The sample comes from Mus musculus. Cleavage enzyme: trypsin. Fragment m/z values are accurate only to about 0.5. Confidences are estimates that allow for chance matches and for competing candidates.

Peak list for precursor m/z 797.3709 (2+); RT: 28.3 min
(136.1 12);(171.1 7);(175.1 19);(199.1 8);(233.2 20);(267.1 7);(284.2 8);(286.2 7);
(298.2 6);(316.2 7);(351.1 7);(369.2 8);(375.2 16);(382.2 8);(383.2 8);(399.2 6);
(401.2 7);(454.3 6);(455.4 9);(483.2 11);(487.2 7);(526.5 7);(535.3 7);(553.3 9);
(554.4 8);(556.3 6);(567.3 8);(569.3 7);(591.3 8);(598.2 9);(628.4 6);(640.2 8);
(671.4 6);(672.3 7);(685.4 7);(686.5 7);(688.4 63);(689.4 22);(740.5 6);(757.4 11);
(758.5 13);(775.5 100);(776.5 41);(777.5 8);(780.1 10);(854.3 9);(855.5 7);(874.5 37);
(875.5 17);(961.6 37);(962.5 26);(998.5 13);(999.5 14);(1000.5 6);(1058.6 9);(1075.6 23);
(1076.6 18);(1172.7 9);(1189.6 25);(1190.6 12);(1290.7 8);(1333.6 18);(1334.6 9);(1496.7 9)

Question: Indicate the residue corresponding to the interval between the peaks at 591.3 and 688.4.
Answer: The gap comes to 97.1. The residue that fits is proline (P), residue mass 97.1.

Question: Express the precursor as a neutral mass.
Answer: 1592.727 Da [(m/z − 1.00728) × 2].

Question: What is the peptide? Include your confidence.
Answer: ESSTNNSVSPSESLR (prob. 0.99)

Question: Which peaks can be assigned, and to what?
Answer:
  175.1 y_1
  199.1 b_2-H2O
  286.2 b_3-H2O
  375.2 y_3
  487.2 y_4-NH3
  591.3 y_5
  671.4 y_6-NH3
  688.4 y_6
  689.4 y_6+i
  757.4 y_7-H2O
  758.5 y_7-NH3
  775.5 y_7
  776.5 y_7+i
  874.5 y_8
  875.5 y_8+i
  961.6 y_9
  962.5 y_9+i
  1058.6 y_10-NH3
  1075.6 y_10
  1076.6 y_10+i
  1172.7 y_11-NH3
  1189.6 y_11
  1190.6 y_11+i
  1290.7 y_12

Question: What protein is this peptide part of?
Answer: Transducin-like enhancer protein 3 (Tle3, Q08122), residues 195 to 209.

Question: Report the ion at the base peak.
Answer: Identity of m/z 775.5: y_7 - the last 7 residues (SPSESLR), charge 1+.

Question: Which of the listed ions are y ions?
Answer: y1, y3, y5, y6, y7, y8, y9, y10, y11 and y12.

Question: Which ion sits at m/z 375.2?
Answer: m/z: 375.2 | Ion: y_3 | Description: the last 3 residues (SLR), charge 1+